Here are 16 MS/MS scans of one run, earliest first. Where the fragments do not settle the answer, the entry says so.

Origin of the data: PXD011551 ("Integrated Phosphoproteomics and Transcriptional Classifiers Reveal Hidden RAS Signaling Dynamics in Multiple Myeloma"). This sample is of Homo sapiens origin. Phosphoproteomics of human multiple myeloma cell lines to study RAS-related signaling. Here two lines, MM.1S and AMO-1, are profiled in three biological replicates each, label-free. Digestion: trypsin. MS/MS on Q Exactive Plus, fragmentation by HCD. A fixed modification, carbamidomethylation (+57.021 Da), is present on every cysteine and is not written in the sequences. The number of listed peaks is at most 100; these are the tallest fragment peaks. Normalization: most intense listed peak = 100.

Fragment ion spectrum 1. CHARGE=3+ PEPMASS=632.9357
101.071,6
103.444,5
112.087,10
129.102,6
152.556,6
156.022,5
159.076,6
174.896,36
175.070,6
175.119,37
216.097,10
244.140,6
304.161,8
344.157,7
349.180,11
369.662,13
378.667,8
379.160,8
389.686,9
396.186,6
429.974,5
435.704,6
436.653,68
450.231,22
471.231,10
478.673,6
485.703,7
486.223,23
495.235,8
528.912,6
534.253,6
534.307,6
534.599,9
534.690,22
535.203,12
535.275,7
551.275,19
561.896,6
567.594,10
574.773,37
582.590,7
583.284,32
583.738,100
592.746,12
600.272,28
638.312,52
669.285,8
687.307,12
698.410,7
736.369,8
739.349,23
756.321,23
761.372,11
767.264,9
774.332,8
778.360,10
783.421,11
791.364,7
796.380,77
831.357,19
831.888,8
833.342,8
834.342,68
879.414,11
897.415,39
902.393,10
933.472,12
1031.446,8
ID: SRTGSES[+79.9663]SQTGTSTTSSR 0.40; else SRTGS[+79.9663]ESSQTGTSTTSSR 0.30; else SRT[+79.9663]GSESSQTGTSTTSSR 0.15; else S[+79.9663]RTGSESSQTGTSTTSSR 0.05
The peaks do not settle the modification site.
Observed mass: 1895.785 Da
Annotation (first sequence): 796.380 y8; 436.653 b8^2; 638.312 y6; 897.415 y9; 175.119 y1; 600.272 prec-98^3; 739.349 y7; 450.231 y4; 551.275 y5; 687.307 b7-98; 349.180 y3; 879.414 y9-18; 216.097 int(SQ); 471.231 b5-18; 902.393 b9-98; 112.087 R-17 immonium; 778.360 y8-18; 389.686 y8-18^2; 767.264 b7-18; 774.332 b8-98; 344.157 b7-98^2; 101.071 Q immonium; 175.070 int(SS); 244.140 b2; 534.253 y5-17; 159.076 int(TG)

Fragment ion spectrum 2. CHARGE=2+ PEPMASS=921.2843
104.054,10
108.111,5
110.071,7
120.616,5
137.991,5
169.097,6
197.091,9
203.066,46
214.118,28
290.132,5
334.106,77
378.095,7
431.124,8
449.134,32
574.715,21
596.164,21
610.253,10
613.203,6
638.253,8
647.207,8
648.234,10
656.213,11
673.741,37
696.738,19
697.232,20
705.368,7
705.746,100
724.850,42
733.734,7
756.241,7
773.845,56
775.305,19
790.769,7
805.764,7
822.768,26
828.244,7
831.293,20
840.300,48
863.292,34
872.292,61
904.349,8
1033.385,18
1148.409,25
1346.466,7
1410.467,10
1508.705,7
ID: VNGDDHHEEDM[+15.9949]DMS[+79.9663]D 0.99
Molecular formula: C66H97N20O36PS2
Matched intensity: 63%
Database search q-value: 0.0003
Observed mass: 1840.554 Da
Annotation: 705.746 b12^2; 334.106 y3-98; 872.292 prec-98^2; 203.066 y2-98; 449.134 y4-98; 214.118 b2; 822.768 y14-98^2; 1148.409 b10; 596.164 y5-98; 574.715 b10^2; 697.232 b12-17^2; 775.305 b7; 696.738 b12-18^2; 1033.385 b9; 610.253 a6; 104.054 M immonium; 648.234 b11^2; 1410.467 b12; 197.091 b2-17; 638.253 b6; 904.349 b8; 805.764 b14-98^2; 378.095 int(DM[+15.9949]D); 110.071 H immonium

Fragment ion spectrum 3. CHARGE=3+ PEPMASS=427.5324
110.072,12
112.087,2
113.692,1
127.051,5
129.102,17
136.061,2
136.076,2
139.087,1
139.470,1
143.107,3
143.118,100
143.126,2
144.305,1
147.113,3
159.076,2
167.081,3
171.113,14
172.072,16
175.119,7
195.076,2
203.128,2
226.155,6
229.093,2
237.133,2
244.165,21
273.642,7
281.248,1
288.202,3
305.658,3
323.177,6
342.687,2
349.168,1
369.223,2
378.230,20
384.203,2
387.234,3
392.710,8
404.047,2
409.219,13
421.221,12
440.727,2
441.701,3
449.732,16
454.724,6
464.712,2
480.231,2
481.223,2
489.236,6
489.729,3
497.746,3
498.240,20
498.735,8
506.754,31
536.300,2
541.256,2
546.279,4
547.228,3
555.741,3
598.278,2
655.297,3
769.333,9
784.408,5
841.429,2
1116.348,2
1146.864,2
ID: GINGGPSRMS[+79.9663]PK 0.90; else GINGGPS[+79.9663]RMSPK 0.10
The peaks do not settle the modification site.
Molecular formula: C49H86N17O19PS
Matched intensity: 58%
Observed mass: 1279.575 Da
Annotation (first sequence): 143.118 a2; 506.754 y10-98^2; 244.165 y2; 129.102 y1-18; 449.732 y9-98^2; 172.072 int(NG); 171.113 b2; 421.221 y8-98^2; 392.710 y7-98^2; 226.155 y2-18; 784.408 y7-98; 147.113 y1; 547.228 y10-17^2; 441.701 y7^2; 555.741 y10^2; 229.093 int(NGG); 841.429 y8-98; 112.087 R-17 immonium

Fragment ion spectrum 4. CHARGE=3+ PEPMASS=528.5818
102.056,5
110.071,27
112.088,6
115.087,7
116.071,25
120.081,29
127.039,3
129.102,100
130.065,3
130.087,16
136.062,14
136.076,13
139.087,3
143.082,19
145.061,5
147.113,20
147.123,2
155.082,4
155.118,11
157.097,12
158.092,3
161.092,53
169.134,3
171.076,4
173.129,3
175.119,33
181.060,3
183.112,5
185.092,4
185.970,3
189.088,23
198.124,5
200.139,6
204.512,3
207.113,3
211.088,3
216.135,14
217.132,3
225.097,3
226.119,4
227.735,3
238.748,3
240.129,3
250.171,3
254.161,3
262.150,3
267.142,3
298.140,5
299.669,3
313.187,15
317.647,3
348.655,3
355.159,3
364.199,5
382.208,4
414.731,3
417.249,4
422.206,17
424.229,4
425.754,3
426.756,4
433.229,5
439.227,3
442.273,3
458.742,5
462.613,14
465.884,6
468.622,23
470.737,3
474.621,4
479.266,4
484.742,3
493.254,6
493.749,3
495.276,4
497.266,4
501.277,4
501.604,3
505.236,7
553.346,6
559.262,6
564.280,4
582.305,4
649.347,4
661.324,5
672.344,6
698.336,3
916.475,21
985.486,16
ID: TSPSKS[+79.9663]PFLHSGMK 0.98
Molecular formula: C66H107N18O23PS
Matched intensity: 49%
Observed mass: 1582.724 Da
Annotation: 129.102 y1-18; 161.092 a2; 120.081 F immonium; 110.071 H immonium; 189.088 b2; 916.475 y8; 147.113 y1; 422.206 y4; 985.486 y9-98; 130.087 y1-17; 313.187 int(PSK); 672.344 y6; 493.254 y9-98^2; 559.262 y5; 458.742 y8^2; 495.276 int(PFLH); 582.305 int(PFLHS); 649.347 y12-98^2; 171.076 b2-18; 698.336 y12^2; 355.159 b4-18

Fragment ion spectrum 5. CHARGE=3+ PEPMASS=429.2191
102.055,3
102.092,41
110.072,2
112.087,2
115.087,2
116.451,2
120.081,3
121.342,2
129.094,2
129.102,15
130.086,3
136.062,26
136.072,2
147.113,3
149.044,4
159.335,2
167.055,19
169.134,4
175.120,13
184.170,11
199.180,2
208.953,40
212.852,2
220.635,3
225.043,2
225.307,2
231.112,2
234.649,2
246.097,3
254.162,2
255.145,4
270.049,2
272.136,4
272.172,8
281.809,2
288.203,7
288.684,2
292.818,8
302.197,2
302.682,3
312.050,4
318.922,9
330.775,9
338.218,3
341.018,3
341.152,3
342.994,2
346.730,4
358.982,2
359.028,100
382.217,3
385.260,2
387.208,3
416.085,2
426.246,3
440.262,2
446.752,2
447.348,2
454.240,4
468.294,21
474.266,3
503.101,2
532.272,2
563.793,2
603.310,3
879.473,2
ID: RPGAPSLS[+79.9663]PAPR 0.60; else RPGAPS[+79.9663]LSPAPR 0.30
The peaks do not settle the modification site.
Observed mass: 1284.635 Da
Annotation (first sequence): 175.120 y1; 272.172 y2; 255.145 y2-17; 382.217 b4; 220.635 y4^2; 112.087 R-17 immonium; 440.262 y4; 254.162 b2

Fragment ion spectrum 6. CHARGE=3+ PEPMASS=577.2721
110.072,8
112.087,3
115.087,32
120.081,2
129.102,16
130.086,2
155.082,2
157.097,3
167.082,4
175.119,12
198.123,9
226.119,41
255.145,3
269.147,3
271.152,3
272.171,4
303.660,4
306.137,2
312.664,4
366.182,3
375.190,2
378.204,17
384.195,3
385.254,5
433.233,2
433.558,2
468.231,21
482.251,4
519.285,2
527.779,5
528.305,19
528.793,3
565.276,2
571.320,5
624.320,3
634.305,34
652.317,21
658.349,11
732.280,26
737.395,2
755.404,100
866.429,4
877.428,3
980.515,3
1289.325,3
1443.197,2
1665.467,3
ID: NRAGS[+79.9663]PSPQPSGELPR 0.95
Molecular formula: C68H113N24O27P
Matched intensity: 64%
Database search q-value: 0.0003
Observed mass: 1728.794 Da
Annotation: 755.404 y7; 226.119 int(PQ); 732.280 b7-18; 468.231 b5-98; 652.317 b7-98; 378.204 y7^2; 175.119 y1; 658.349 y6; 198.123 int(PQ-28); 571.320 y5; 385.254 y3; 866.429 y8-17; 482.251 y9-17^2; 272.171 y2; 980.515 y9; 271.152 b2; 255.145 y2-17; 112.087 R-17 immonium; 877.428 b9-98; 375.190 b8-98^2; 737.395 y7-18; 433.233 y8-18^2

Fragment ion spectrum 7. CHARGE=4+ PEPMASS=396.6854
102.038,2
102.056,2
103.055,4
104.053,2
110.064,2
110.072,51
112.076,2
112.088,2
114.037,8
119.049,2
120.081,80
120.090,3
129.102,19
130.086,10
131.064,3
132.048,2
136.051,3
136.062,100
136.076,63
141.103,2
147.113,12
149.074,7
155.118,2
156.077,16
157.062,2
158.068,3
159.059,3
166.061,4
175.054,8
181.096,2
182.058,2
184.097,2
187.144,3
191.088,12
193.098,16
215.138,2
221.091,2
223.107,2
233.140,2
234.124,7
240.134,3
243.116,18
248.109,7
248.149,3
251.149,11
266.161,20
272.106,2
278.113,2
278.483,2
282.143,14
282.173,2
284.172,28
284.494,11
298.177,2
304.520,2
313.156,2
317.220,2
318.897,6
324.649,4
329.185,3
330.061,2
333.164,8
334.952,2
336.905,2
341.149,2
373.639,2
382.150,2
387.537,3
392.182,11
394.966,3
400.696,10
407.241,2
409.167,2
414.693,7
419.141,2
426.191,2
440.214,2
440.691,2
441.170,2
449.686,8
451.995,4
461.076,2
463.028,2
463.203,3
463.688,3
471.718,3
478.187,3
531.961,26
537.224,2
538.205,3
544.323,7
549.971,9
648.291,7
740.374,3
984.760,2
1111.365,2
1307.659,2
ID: KCHS[+79.9663]LGYNFIHK 0.99
Molecular formula: C68H103N20O20PS
Matched intensity: 45%
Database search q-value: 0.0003
Observed mass: 1582.712 Da
Annotation: 120.081 F immonium; 136.076 Y immonium; 110.072 H immonium; 284.172 y2; 266.161 y2-18; 129.102 y1-18; 147.113 y1; 392.182 prec-18^4; 130.086 y1-17; 333.164 b6-98^2; 414.693 b7-98^2; 248.109 b4-98^2; 544.323 y4; 648.291 y10^2; 471.718 b8-98^2; 463.688 b7^2; 382.150 b6^2; 426.191 b3; 409.167 b3-17; 373.639 b6-17^2; 272.106 b2-17

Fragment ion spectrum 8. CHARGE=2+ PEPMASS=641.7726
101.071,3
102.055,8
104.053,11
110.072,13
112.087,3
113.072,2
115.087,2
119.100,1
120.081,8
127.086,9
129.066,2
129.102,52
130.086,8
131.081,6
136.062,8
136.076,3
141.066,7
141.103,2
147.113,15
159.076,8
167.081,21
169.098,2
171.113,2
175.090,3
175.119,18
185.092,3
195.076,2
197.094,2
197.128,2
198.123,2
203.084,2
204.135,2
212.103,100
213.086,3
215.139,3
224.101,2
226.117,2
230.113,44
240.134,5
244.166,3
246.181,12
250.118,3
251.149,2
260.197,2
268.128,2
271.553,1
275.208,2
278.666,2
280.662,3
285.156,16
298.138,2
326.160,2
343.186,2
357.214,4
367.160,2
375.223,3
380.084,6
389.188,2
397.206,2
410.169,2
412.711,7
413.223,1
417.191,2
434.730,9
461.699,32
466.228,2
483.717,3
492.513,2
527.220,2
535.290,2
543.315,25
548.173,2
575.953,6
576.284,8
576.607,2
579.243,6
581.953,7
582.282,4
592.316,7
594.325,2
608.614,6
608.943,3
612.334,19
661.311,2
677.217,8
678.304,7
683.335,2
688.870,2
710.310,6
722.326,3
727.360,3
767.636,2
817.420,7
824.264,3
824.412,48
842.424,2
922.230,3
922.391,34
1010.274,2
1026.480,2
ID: ASAMPDS[+79.9663]PAEVK 0.99
Molecular formula: C50H84N13O22PS
Matched intensity: 65%
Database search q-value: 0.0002
Observed mass: 1281.531 Da
Annotation: 212.103 b3-18; 129.102 y1-18; 824.412 y8-98; 230.113 b3; 922.391 y8; 461.699 y8^2; 543.315 y5; 612.334 y6-98; 147.113 y1; 246.181 y2; 104.053 M immonium; 159.076 b2; 677.217 int(PDS[+79.9663]PAE); 102.055 E immonium; 130.086 y1-17; 412.711 y8-98^2; 141.066 b2-18; 380.084 int(PDS[+79.9663]); 710.310 y6; 131.081 a2; 357.214 y3-18; 727.360 y7-98; 175.090 int(AM-28); 375.223 y3; 213.086 int(PD); 185.092 int(PD-28); 397.206 int(PAEV); 548.173 int(PDS[+79.9663]PA); 203.084 int(AM); 298.138 int(PAE); 141.103 int(PA-28); 527.220 y9^2; 169.098 int(PA)

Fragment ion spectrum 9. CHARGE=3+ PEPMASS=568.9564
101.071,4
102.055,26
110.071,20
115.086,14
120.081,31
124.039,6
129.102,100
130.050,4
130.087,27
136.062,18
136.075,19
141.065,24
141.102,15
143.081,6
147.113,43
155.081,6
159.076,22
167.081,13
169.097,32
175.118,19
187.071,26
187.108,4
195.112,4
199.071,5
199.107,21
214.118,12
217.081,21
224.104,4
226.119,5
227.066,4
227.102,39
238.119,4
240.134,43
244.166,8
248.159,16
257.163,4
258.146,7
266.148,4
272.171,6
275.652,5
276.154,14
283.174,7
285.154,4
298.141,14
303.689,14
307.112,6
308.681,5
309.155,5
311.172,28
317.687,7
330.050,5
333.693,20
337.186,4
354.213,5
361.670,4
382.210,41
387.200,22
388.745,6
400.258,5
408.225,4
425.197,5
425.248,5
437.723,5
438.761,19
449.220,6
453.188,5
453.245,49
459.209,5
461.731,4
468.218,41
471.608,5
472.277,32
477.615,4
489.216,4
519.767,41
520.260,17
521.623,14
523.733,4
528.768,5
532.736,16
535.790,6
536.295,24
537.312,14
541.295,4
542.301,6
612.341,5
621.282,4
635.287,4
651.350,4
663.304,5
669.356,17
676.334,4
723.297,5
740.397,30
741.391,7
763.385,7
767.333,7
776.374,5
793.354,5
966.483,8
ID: TPRIS[+79.9663]PPIKEEETK 0.85
Molecular formula: C71H122N19O27P
Matched intensity: 22%
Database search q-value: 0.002
Observed mass: 1703.847 Da
Annotation: 129.102 y1-18; 147.113 y1; 130.087 y1-17; 102.055 E immonium; 536.295 prec-98^3; 199.107 b2; 248.159 y2; 537.312 b5-98; 317.687 b6-98^2; 763.385 y6; 535.790 b9^2; 489.216 y4-17; 635.287 b5

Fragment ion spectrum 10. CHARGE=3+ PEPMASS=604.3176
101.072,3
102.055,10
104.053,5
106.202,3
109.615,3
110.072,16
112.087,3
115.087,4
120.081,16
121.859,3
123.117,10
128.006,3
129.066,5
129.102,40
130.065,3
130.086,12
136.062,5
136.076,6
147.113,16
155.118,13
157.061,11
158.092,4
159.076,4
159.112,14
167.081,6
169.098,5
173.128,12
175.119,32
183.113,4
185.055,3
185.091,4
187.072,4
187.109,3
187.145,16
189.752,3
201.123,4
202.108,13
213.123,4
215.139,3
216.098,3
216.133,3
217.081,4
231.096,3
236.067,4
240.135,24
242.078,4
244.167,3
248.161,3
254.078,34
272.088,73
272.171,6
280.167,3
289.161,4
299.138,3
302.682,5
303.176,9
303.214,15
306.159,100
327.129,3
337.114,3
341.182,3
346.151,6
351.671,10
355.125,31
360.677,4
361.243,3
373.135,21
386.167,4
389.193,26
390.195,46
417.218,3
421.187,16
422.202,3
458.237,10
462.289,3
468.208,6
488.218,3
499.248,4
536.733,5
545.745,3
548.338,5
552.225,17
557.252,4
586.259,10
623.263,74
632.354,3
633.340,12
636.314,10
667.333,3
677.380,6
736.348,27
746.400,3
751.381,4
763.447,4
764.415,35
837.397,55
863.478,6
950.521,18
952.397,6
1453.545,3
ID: QKNS[+79.9663]PLLSVSSQTITK 0.65; else QKNSPLLS[+79.9663]VSSQTITK 0.25
The peaks do not settle the modification site.
Observed mass: 1809.931 Da
Annotation (first sequence): 129.102 y1-18; 764.415 y7; 240.135 b2-17; 950.521 y9; 147.113 y1; 120.081 b2-18^2; 130.086 y1-17; 863.478 y8; 677.380 y6; 763.447 b7-98; 746.400 y7-18; 462.289 y4; 361.243 y3; 248.161 y2; 101.072 a1

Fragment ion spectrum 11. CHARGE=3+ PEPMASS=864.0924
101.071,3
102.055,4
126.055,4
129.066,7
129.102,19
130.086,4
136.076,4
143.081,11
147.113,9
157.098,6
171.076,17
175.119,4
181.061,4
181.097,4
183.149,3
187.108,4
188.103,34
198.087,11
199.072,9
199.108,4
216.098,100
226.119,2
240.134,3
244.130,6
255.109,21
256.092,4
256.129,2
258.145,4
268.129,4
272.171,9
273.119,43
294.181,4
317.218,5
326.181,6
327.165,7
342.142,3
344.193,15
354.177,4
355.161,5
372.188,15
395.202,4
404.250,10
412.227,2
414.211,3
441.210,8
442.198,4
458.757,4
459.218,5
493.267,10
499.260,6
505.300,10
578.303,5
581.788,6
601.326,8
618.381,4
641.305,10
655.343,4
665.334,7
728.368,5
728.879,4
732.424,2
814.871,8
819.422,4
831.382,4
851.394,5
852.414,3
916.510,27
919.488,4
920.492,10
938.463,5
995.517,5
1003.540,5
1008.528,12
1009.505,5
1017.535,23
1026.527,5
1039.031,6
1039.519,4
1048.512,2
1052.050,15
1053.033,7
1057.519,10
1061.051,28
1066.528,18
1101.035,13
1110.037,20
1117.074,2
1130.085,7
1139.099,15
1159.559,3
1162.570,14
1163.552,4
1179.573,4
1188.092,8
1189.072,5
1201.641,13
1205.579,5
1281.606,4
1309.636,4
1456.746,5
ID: NTGVSPASRPS[+79.9663]PGTPTSPSNLTSGLK 0.85; else NTGVSPAS[+79.9663]RPSPGTPTSPSNLTSGLK 0.10
The peaks do not settle the modification site.
Molecular formula: C105H177N32O42P
Matched intensity: 67%
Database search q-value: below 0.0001
Observed mass: 2589.255 Da
Annotation (first sequence): 216.098 b2; 273.119 b3; 188.103 a2; 1061.051 y22-98^2; 916.510 y9; 1017.535 y21-98^2; 255.109 b3-18; 1110.037 y22^2; 129.102 y1-18; 1066.528 y21^2; 372.188 b4; 1139.099 y24-98^2; 344.193 a4; 1101.035 y22-18^2; 1201.641 y12; 198.087 b2-18; 505.300 y5; 1057.519 y21-18^2; 404.250 y4; 493.267 y10-18^2; 199.072 b2-17; 147.113 y1; 601.326 y12^2; 1188.092 y24^2; 441.210 b5-18; 244.130 int(GVS); 157.098 int(GV); 459.218 b5; 1456.746 y15; 355.161 b4-17; 1003.540 y10; 317.218 y3; 458.757 y9^2; 442.198 b5-17; 258.145 int(TGV); 618.381 y6; 354.177 b4-18; 728.879 y15^2; 187.108 int(VS); 181.097 int(TP-18); 199.108 int(TP); 1179.573 y24-17^2; 256.092 b3-17; 130.086 y1-17; 240.134 int(TGV-18); 1159.559 y23^2; 256.129 int(SPA); 226.119 int(GVS-18); 412.227 int(PASR); 732.424 y7

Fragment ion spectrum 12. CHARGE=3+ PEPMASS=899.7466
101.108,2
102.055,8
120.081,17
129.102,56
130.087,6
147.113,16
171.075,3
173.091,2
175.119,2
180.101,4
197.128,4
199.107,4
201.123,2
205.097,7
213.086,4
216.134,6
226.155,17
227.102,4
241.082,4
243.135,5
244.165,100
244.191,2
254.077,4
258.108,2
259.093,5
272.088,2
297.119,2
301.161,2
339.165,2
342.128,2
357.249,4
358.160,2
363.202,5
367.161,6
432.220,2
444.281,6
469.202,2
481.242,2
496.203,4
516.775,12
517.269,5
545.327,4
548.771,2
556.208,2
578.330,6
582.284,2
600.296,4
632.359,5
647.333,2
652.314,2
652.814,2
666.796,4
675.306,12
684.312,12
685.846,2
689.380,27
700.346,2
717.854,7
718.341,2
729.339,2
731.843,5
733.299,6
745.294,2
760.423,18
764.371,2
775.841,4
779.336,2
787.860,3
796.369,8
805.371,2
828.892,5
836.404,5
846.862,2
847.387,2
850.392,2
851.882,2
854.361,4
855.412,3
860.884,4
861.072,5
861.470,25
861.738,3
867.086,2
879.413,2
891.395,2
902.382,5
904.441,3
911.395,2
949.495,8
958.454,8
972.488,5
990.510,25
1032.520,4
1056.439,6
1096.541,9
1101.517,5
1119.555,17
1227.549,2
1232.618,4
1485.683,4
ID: KSFSKEELM[+15.9949]S[+79.9663]SDLEETAGSTSIPK 0.55; else KSFSKEELM[+15.9949]SS[+79.9663]DLEETAGSTSIPK 0.40
The peaks do not settle the modification site.
Observed mass: 2696.218 Da
Annotation (first sequence): 244.165 y2; 129.102 y1-18; 689.380 y7; 861.470 y9; 990.510 y10; 760.423 y8; 226.155 y2-18; 1119.555 y11; 120.081 F immonium; 147.113 y1; 684.312 b12-98^2; 1096.541 b9; 949.495 b8; 102.055 E immonium; 717.854 y14^2; 733.299 b12^2; 130.087 y1-17; 444.281 y4; 578.330 b5; 216.134 b2; 836.404 b7; 259.093 int(EE); 363.202 b3; 632.359 y6; 243.135 int(EL); 972.488 y10-18; 357.249 y3; 1232.618 y12; 241.082 int(EE-18); 199.107 b2-17; 545.327 y5; 854.361 b14^2; 201.123 int(SI); 548.771 b9^2; 1227.549 b22^2; 805.371 b14-98^2; 101.108 a1; 358.160 int(DLE); 867.086 prec-98^3; 432.220 b4-18; 173.091 int(TA)

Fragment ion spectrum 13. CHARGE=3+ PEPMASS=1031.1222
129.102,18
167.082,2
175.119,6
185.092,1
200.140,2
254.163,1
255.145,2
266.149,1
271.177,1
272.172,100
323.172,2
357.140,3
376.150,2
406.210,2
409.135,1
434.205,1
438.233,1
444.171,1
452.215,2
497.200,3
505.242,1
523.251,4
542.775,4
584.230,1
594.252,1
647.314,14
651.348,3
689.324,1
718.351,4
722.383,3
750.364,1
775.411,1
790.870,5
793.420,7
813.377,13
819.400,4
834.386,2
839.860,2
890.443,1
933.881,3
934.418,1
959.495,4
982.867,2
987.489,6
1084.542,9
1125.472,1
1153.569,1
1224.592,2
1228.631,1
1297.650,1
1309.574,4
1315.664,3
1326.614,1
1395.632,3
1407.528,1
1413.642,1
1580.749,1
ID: AAKPGPAEAPS[+79.9663]PTASPSGDAS[+79.9663]PPATAPYDPR 0.90
Molecular formula: C127H197N35O51P2
Matched intensity: 78%
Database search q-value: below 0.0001
Observed mass: 3090.345 Da
Annotation: 272.172 y2; 647.314 y5; 1084.542 y10; 793.420 b9; 987.489 y9; 175.119 y1; 790.870 y16-98^2; 718.351 y6; 523.251 int(PGPAEA); 542.775 y10^2; 1309.574 b14-17; 819.400 y7; 959.495 b11-98; 722.383 b8; 1315.664 b15-98; 357.140 int(PSGD); 1395.632 b15-18; 452.215 int(PGPAE); 255.145 y2-17; 167.082 int(SP-18); 834.386 y17-98^2; 200.140 int(AK); 839.860 y16^2; 1224.592 y12-98; 376.150 int(PYD); 323.172 int(PGPA); 890.443 y8; 1228.631 b14-98; 775.411 b9-18; 438.233 int(PPATA); 254.163 y2-18; 1326.614 b14; 271.177 b3; 1153.569 y11-98; 266.149 int(PPA); 1413.642 b15; 185.092 int(SP)

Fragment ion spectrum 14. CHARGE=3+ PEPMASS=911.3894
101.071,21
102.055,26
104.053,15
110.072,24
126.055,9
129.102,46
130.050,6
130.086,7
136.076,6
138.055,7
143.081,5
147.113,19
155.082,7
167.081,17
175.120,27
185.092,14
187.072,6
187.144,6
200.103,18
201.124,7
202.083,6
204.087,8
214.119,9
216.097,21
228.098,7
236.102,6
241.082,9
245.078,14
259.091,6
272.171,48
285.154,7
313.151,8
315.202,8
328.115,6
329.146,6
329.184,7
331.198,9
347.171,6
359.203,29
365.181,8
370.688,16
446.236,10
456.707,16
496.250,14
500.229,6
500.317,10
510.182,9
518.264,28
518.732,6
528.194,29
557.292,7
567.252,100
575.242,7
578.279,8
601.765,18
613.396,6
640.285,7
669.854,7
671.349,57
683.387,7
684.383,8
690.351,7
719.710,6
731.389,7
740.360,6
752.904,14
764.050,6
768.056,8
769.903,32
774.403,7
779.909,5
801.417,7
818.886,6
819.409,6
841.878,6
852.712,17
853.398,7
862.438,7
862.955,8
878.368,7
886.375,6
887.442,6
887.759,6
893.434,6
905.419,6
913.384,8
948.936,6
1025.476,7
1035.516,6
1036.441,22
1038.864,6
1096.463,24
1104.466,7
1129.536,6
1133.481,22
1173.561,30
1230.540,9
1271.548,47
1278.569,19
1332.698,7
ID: QAEDTISNASSQLSS[+79.9663]PPTS[+79.9663]PQSSPR 0.70; else QAEDTISNASSQLS[+79.9663]SPPTS[+79.9663]PQSSPR 0.10; else QAEDTIS[+79.9663]NASSQLSSPPTS[+79.9663]PQSSPR 0.05; else QAEDTISNAS[+79.9663]SQLSSPPTS[+79.9663]PQSSPR 0.05
The peaks do not settle the modification site.
Observed mass: 2731.146 Da
Annotation (first sequence): 567.252 y10^2; 671.349 y6; 272.171 y2; 359.203 y3; 528.194 b5-17; 518.264 y10-98^2; 175.120 y1; 102.055 E immonium; 1036.441 y9; 1133.481 y10; 101.071 a1; 601.765 y11-98^2; 200.103 b2; 370.688 y7-98^2; 446.236 y4; 313.151 int(PQS); 913.384 b9-17; 640.285 b6-18; 1104.466 b11; 329.184 int(SQL); 1035.516 y10-98; 740.360 y7-98; 329.146 b3; 518.732 y9^2

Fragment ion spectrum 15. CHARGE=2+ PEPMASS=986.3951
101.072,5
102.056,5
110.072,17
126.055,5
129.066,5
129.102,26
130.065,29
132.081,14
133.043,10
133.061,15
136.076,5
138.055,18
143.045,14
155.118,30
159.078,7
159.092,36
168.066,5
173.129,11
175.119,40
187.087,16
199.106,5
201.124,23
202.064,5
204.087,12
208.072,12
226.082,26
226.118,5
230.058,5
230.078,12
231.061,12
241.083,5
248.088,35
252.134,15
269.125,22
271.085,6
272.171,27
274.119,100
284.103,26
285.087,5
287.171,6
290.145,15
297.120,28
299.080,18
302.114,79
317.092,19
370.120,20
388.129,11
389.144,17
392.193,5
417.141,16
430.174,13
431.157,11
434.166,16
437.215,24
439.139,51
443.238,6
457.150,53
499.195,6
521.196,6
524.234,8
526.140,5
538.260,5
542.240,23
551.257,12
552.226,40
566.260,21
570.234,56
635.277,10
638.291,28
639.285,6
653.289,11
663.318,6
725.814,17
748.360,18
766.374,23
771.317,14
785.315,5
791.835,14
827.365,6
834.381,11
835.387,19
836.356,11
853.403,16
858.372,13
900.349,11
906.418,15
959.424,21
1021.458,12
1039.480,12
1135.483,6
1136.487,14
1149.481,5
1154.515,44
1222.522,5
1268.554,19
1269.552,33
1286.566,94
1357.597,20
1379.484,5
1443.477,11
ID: LSS[+79.9663]CSAPTETHSLSWDN 0.55; else LSSCS[+79.9663]APTETHSLSWDN 0.35
The peaks do not settle the modification site.
Observed mass: 1970.776 Da
Annotation (first sequence): 1286.566 y11; 159.092 W immonium; 248.088 y2; 1269.552 y11-17; 201.124 b2; 566.260 int(PTETH); 959.424 y8; 1357.597 y12; 1268.554 y11-18; 110.072 H immonium; 389.144 int(SWD); 417.141 y3-17; 434.166 y3; 133.061 y1; 858.372 y7; 430.174 b4-98; 230.078 y2-18; 231.061 y2-17; 173.129 a2; 653.289 int(PTETHS); 133.043 C(cam) immonium; 635.277 y11-17^2; 521.196 y4; 102.056 E immonium

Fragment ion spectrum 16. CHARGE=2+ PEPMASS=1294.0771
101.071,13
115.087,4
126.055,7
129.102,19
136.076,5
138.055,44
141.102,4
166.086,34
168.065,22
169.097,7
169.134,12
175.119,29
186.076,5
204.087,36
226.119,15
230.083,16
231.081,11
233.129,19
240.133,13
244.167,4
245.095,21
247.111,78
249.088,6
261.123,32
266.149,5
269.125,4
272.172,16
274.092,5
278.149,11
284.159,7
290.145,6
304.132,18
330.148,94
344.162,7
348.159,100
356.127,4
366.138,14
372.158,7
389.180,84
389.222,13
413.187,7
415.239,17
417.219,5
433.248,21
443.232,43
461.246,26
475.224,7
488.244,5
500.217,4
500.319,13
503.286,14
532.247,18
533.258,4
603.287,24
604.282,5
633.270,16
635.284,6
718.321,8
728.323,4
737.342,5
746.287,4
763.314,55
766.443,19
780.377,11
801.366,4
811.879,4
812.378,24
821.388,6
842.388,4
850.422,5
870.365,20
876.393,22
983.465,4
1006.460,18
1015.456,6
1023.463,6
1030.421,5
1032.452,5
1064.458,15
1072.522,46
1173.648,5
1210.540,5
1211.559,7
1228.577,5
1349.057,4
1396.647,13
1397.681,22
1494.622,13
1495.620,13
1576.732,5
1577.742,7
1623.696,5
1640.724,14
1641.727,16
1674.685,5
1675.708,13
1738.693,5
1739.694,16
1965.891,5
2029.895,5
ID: VM[+15.9949]TIPYQPM[+15.9949]PASS[+79.9663]PVICAGGQDR 0.85; else VM[+15.9949]TIPYQPM[+15.9949]PAS[+79.9663]SPVICAGGQDR 0.15
The peaks do not settle the modification site.
Molecular formula: C106H172N29O38PS3
Matched intensity: 48%
Observed mass: 2586.140 Da
Annotation (first sequence): 348.159 b3; 330.148 b3-18; 389.180 int(PYQ); 247.111 b2; 763.314 y7; 1072.522 y10; 443.232 b4-18; 175.119 y1; 461.246 b4; 603.287 y6; 876.393 y8; 433.248 a4; 532.247 y5; 633.270 int(PYQPM[+15.9949]); 101.071 Q immonium; 1495.620 y14 M+1; 1396.647 y14-98; 1494.622 y14; 284.159 b3-64; 475.224 y4; 413.187 int(PM[+15.9949]PA); 290.145 y2; 1228.577 y12-98; 136.076 Y immonium; 746.287 y7-17; 500.217 int(PM[+15.9949]PAS)